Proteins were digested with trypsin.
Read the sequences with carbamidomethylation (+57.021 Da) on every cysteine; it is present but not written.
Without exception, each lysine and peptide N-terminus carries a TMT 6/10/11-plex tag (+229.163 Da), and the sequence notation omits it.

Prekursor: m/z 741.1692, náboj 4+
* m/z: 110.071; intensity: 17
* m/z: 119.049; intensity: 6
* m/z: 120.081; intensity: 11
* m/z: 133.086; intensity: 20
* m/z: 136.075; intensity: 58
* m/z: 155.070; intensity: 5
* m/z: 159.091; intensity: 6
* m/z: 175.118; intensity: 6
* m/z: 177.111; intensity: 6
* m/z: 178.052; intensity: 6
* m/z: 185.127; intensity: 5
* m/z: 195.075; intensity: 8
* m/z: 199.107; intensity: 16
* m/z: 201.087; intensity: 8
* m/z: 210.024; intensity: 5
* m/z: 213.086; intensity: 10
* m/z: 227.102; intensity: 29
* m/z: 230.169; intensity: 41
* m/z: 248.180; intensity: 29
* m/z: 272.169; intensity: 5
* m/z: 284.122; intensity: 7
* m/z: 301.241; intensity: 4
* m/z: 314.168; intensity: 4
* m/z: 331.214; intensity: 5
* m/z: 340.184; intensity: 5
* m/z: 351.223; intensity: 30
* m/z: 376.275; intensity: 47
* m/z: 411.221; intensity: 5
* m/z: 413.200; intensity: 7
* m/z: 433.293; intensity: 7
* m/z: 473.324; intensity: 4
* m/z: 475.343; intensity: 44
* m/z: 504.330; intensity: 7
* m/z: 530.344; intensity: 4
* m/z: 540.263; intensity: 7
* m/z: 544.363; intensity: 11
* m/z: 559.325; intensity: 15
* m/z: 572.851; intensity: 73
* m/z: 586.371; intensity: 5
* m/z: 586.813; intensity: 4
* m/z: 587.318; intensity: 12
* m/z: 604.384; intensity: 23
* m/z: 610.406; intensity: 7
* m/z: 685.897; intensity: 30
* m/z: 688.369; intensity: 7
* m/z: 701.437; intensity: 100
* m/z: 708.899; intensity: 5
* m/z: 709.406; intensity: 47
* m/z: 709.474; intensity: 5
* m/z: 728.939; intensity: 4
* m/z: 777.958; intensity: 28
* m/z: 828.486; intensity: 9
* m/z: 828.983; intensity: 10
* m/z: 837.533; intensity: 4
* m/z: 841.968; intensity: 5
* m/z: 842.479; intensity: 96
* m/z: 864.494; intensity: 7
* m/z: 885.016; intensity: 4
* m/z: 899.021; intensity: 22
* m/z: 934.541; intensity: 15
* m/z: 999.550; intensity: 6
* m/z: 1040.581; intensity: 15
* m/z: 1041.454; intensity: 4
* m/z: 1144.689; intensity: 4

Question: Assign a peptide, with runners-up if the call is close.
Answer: TLDEVKPEIAELAETYPEVK
ID confidence: 99%
Other possibilities: none

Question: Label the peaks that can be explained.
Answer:
- imm Y, 136.075
- internal-IA, 185.127
- internal-PE-28, 199.107
- internal-AE, 201.087
- internal-PE, 227.102
- tag ion, 230.169
- internal-EIA, 314.168
- b1, 331.214
- internal-PEI, 340.184
- y4(2+), 351.223
- y1, 376.275
- internal-PEIA, 411.221
- y2, 475.343
- internal-PEIAE, 540.263
- b3, 559.325
- b6(2+), 572.851
- y3-18, 586.371
- y3, 604.384
- b8(2+), 685.897
- b4, 688.369
- y4, 701.437
- b10(2+), 777.958
- b11(2+), 842.479
- y5, 864.494
- b12(2+), 899.021
- b13(2+), 934.541
- b15-18(2+), 1040.581
- b6, 1144.689

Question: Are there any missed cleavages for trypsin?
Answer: None.

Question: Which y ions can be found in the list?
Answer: y1, y2, y3, y4 and y5.